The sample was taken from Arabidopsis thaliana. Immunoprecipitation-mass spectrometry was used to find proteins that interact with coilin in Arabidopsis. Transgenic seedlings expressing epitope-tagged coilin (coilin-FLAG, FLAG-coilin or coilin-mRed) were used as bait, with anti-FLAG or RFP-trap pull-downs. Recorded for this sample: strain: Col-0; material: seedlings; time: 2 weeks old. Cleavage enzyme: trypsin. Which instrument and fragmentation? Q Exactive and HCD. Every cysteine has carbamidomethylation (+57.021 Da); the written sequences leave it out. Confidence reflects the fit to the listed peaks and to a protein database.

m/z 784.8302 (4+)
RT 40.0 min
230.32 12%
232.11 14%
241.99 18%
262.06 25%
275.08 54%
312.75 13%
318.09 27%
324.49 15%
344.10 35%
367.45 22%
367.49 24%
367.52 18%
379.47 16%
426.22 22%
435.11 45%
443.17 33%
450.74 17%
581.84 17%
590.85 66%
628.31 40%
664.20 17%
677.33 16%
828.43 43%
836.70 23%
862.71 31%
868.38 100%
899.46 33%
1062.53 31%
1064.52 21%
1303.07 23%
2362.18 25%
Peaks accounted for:
b2	275.08
y4	426.22
b3	435.11
y6	628.31
y8	828.43
y23^3+	868.38
y9	899.46
y10	1062.53
Putative IDs:
* CNCVPPGTYGNYDKCQCYASLTTHGGR: 90%
Theoretical neutral mass: 3135.3055 Da
Explained intensity: 41%
Backbone bonds with an ion: 8 of 26
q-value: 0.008
Order not fixed by the main ion series: C1-N2, P5-C17, S20-L21, H24-R27